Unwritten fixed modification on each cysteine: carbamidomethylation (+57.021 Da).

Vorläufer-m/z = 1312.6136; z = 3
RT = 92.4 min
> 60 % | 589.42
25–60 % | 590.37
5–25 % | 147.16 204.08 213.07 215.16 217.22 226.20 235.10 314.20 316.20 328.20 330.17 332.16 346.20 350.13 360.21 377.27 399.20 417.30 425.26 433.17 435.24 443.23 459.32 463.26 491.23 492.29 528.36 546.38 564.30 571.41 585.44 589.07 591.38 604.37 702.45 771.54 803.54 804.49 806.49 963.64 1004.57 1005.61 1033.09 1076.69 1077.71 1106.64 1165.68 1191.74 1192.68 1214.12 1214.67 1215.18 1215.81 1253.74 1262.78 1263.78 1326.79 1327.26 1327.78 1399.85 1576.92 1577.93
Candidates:
- FSDLTLDETYVPKPFDGESFTFHADICTLPDTEK | 99%
Modifications: only the fixed ones | Chemical formula: C178H259N39O60S | Monoisotopic mass: 3934.8135 Da | Mass error: +1.4 ppm | Share of listed intensity explained: 57% | Backbone bonds with an ion: 17 of 33 | Residues whose order the peaks leave open: F1-S2, L6-V11, P12-K13, F15-F22, I26-C27, T32-E33
Fragment annotation: y(1) at 147.16, y(3) at 377.27, y(4) at 492.29, y(5) at 589.42, y(6) at 702.45, y(7) at 803.54, y(9) at 1076.69, y(10) at 1191.74, y(11) at 1262.78, y(12) at 1399.85, y(20)^2+ at 1165.68, y(21)^2+ at 1214.12, y(23)^2+ at 1326.79, b(2) at 235.10, b(3) at 350.13, b(4) at 463.26, b(5) at 564.30, y(3)-17 at 360.21, y(5)-18 at 571.41, b(2)-18 at 217.22, b(3)-18 at 332.16, b(5)-18 at 546.38, b(9)-18 at 1004.57, y(8) or b(17)^2+ at 963.64, y(5) 13C at 590.37, y(9) 13C at 1077.71, y(10) 13C at 1192.68, y(11) 13C at 1263.78

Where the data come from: Protein cleavage by trypsin. The technique used to fragment the peptides was HCD. The fragment scans are low resolution (about ±0.5 m/z).